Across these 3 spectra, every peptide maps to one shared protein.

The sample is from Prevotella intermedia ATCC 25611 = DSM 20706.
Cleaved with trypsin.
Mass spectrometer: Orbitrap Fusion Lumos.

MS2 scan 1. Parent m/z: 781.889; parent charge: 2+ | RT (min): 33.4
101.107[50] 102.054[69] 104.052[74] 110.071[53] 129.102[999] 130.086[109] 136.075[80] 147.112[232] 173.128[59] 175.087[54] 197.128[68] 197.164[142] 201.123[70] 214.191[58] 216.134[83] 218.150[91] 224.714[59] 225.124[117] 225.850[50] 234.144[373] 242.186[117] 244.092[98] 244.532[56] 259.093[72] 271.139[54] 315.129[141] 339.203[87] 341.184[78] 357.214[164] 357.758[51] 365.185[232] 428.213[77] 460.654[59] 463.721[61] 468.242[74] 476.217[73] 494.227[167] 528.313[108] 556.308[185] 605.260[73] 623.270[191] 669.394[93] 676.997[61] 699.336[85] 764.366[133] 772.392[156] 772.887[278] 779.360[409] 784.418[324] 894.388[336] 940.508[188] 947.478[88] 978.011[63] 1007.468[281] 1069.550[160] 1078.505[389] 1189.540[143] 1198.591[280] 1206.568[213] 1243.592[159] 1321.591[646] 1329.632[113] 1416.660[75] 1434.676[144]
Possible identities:
* KIDQALDGVEEMSK (prob. 99%)
What each peak is:
a1 101.107
E immonium 102.054
M immonium 104.052
y1-H2O 129.102
y1-NH3 130.086
y1 147.112
a2 214.191
y2-H2O 216.134
y2 234.144
b2 242.186
DQ internal 244.092
EE internal 259.093
DQA internal 315.129
b3-H2O 339.203
b3 357.214
y3 365.185
IDQA internal 428.213
b4-NH3 468.242
y4-H2O 476.217
y4 494.227
a5 528.313
b5 556.308
y5-H2O 605.260
y5 623.270
b6 669.394
prec-H2O(2+) 772.887
y7 779.360
b7 784.418
y8 894.388
b9 940.508
y9 1007.468
b10 1069.550
y10 1078.505
y11-NH3 1189.540
b11 1198.591
y11 1206.568
y12 1321.591
b12 1329.632
b13 1416.660
y13 1434.676

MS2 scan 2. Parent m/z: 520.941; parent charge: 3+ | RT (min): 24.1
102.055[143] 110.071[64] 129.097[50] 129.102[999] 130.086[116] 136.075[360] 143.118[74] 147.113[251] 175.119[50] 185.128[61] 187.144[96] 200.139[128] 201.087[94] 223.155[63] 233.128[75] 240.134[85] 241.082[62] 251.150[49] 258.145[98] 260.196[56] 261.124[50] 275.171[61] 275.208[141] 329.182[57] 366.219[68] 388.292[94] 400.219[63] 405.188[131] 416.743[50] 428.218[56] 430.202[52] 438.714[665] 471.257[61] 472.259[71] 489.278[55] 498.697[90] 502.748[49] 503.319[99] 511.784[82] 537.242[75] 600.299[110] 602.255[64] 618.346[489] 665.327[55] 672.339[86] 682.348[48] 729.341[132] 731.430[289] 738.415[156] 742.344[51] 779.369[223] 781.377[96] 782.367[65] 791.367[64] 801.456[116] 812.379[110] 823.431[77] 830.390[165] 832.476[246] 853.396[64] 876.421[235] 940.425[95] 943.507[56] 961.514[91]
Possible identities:
* AKEAAEETIDDIKK (prob. 99%)
What each peak is:
E immonium 102.055
y1-H2O 129.102
y1-NH3 130.086
y1 147.113
b2 200.139
y2 275.208
b3 329.182
y6(2+) 366.219
y3 388.292
b4 400.219
y7(2+) 416.743
b5 471.257
y8-H2O(2+) 472.259
y4 503.319
b6 600.299
y5 618.346
y12-H2O(2+) 672.339
b7 729.341
y6 731.430
b8-H2O 812.379
b8 830.390
y7 832.476
y8-H2O 943.507
y8 961.514

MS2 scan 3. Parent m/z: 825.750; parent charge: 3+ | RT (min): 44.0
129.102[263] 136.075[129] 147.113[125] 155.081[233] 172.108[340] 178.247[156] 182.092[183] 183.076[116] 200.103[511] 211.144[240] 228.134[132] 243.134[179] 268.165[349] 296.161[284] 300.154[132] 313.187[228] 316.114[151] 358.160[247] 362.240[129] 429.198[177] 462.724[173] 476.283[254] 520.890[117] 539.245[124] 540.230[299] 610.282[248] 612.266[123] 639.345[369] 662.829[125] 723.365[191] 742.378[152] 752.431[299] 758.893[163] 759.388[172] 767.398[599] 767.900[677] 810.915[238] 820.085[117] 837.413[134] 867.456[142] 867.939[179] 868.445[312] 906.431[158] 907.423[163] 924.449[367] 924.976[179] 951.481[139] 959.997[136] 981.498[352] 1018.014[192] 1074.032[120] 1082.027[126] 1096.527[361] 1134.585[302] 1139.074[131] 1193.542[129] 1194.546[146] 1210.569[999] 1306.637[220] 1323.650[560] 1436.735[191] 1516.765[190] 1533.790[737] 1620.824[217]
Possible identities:
* QAIEDALNSPLLNDNDIYNSKK (prob. 99%)
What each peak is:
y1-H2O 129.102
Y immonium 136.075
y1 147.113
a2 172.108
b2-H2O 182.092
b2-NH3 183.076
b2 200.103
PL internal 211.144
LN internal 228.134
IE internal 243.134
b3-NH3 296.161
DAL internal 300.154
b3 313.187
EDA internal 316.114
IED internal 358.160
y3 362.240
AIED internal 429.198
y4 476.283
b5-H2O 539.245
b5-NH3 540.230
b6-H2O 610.282
y5 639.345
b7-H2O 723.365
y6 752.431
y13-NH3(2+) 758.893
y20(3+) 759.388
y13(2+) 767.398
y13(2+) 13C 767.900
y14(2+) 810.915
b8-H2O 837.413
y7 867.456
y15(2+) 867.939
y15(2+) 13C 868.445
b9-H2O 924.449
y17-NH3(2+) 951.481
y17(2+) 959.997
y8 981.498
y19(2+) 1082.027
y9 1096.527
b11-H2O 1134.585
y10-NH3 1193.542
y10-NH3 13C 1194.546
y10 1210.569
y11-NH3 1306.637
y11 1323.650
y12 1436.735
y13-NH3 1516.765
y13 1533.790
y14 1620.824

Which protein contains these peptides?
Cell division protein FtsZ (ftsZ, A0A1P8JI24).

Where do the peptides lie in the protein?
AKEAAEETIDDIKK (83-96), KIDQALDGVEEMSK (149-162), QAIEDALNSPLLNDNDIYNSKK (244-265).

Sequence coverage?
Out of 436 residues, 50; that is 11%.